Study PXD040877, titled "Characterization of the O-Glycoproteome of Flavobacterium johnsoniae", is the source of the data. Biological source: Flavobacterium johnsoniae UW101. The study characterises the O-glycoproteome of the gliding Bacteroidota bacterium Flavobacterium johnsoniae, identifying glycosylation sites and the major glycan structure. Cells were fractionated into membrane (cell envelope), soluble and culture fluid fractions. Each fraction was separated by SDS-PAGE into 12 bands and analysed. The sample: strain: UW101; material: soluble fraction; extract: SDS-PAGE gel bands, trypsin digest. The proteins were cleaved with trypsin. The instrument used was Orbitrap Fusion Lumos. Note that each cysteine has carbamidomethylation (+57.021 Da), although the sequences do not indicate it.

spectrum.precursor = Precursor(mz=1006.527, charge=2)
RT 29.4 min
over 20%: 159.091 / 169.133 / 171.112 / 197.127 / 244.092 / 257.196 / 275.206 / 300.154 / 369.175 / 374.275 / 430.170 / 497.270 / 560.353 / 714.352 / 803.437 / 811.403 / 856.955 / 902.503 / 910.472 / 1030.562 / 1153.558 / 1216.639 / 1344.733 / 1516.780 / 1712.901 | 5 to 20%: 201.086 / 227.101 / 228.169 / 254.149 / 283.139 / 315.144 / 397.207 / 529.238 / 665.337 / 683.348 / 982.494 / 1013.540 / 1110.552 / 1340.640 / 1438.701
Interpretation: VAEPVGDKWQVNEWVKK (0.99)
Mods: none | Elemental formula: C93H142N24O26 | Monoisotopic mass: 2011.0527 Da | Intensity explained: 87% | Bonds covered: 12 of 16 | Species: Flavobacterium johnsoniae | Stretches of unproven order: V1-A2, G6-D7, N12-E13
Identified fragments: 275.21 [y2]; 374.28 [y3]; 560.35 [y4]; 803.44 [y6]; 902.50 [y7]; 1030.56 [y8]; 1216.64 [y9]; 1344.73 [y10]; 1516.78 [y12]; 1712.90 [y14]; 856.96 [y14²⁺]; 171.11 [b2]; 300.15 [b3]; 397.21 [b4]; 982.49 [b9]; 1110.55 [b10]; 257.20 [y2-H2O]; 1013.54 [y8-NH3]; 169.13 [internal PV-CO]; 197.13 [internal PV]; 201.09 [internal AE]; 227.10 [internal EP]; 228.17 [internal VK]; 244.09 [internal NE]; 254.15 [internal PVG]; 315.14 [internal WQ]; 369.18 [internal PVGD]; 430.17 [internal NEW]; 497.27 [internal PVGDK]; 529.24 [internal VNEW]; 683.35 [internal PVGDKW]; 159.09 [immonium W]